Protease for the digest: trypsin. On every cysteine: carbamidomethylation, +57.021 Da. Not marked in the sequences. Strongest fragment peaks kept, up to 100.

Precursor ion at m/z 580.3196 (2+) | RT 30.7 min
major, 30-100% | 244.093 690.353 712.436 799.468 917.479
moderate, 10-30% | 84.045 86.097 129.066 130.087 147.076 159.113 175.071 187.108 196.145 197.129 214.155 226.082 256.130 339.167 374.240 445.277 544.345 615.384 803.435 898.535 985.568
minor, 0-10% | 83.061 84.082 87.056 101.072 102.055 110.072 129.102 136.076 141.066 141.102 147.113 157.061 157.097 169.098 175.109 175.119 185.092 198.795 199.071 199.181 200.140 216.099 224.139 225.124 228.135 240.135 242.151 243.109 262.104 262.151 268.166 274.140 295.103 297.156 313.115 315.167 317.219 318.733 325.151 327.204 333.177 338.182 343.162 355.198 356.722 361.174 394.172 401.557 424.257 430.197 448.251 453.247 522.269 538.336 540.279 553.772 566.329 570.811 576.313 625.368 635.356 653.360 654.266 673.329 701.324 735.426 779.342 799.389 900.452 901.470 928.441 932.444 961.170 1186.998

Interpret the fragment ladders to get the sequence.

The precursor ion (m/z 580.3196, charge 2+) has a neutral mass of 1158.625 Da.

y series (read from the C-terminus; start 19.018, water plus a proton):
y1 147.113: +128.095 = K
y3 317.219: +170.106 = a gap consistent with A + V, or G + L/I
y4 374.240: +57.021 = G
y5 445.277: +71.037 = A
y6 544.345: +99.068 = V
y7 615.384: +71.039 = A
y8 712.436: +97.052 = P
y9 799.468: +87.032 = S
y10 898.535: +99.067 = V
y11 985.568: +87.033 = S
Difference between MH+ and the last y ion: 174.06 = a gap consistent with S + S

b ladder, starting at 1.007 for a proton, read from the N-terminus:
b2 175.071: +174.064 = a gap consistent with S + S
b3 262.104: +87.033 = S
b4 361.174: +99.070 = V

Putting the steps together: [174.064]SVSPAVAG[170.106]K. This is not a full sequence.

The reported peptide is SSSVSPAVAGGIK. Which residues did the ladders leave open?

174.064: SS, 174.064 by calculation
170.106: GI, 170.106 by calculation
The peptide's calculated mass is 1158.624 Da.

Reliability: very strong, 99%
Peaks accounted for: [(147.113, "y1"), (317.219, "y3"), (374.240, "y4"), (445.277, "y5"), (544.345, "y6"), (615.384, "y7"), (712.436, "y8"), (356.722, "y8(2+)"), (799.468, "y9"), (898.535, "y10"), (985.568, "y11"), (175.071, "b2"), (262.104, "b3"), (361.174, "b4"), (129.102, "y1-18"), (130.087, "y1-17"), (157.061, "b2-18"), (244.093, "b3-18"), (343.162, "b4-18"), (430.197, "b5-18"), (147.076, "a2"), (333.177, "a4"), (101.072, "internal-AG-28"), (129.066, "internal-AG"), (141.102, "internal-PA-28"), (157.097, "internal-SP-28"), (159.113, "internal-SV-28"), (169.098, "internal-PA"), (185.092, "internal-SP"), (187.108, "internal-SV"), (228.135, "internal-VAG"), (242.151, "internal-AVA"), (256.130, "internal-SPA"), (268.166, "internal-PAV"), (274.140, "internal-SSV"), (355.198, "internal-VSPA"), (453.247, "internal-PAVAGG"), (84.082, "Imm-K-17"), (86.097, "Imm-L/I")]